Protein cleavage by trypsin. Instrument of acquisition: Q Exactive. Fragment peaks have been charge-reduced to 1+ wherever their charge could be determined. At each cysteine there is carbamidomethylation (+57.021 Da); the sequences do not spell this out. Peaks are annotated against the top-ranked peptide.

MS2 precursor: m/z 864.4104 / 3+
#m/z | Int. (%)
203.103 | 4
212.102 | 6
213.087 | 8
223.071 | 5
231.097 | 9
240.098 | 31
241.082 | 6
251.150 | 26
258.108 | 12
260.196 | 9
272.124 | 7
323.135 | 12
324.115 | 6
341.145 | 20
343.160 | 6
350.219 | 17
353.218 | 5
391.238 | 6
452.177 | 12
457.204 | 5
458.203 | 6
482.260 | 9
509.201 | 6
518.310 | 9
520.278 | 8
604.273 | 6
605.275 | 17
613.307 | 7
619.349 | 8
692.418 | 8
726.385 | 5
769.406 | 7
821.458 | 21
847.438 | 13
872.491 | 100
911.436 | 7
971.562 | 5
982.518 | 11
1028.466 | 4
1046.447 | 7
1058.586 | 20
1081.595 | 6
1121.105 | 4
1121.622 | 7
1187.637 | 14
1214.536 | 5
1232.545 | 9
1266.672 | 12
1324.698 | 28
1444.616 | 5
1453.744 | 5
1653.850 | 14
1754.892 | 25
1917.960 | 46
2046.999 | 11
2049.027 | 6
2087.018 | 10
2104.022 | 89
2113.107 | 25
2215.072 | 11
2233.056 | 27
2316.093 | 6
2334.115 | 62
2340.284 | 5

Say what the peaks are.
y2 260.196, y3 391.238, y4 520.278, y5 619.349, y8 872.491, y9 971.562, y10 1058.586, y11 1187.637, y12 1324.698, y13 1453.744, y15 1653.850, y16 1754.892, y17 1917.960, y18 2046.999, y19 2104.022, y20 2233.056, y21 2334.115, b2 258.108, y19-NH3 2087.018, y20-H2O 2215.072, y21-H2O 2316.093, b2-H2O 240.098, b2-NH3 241.082, b3-H2O 341.145, b22-NH3²⁺ 1214.536, TE-CO internal 203.103, TE-H2O internal 213.087, TE internal 231.097, VPGV internal 353.218, PGVVE internal 482.260

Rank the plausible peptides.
{"EQTEGEYTSLEHESVPGVVEMLK": "99%"}

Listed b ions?
b2.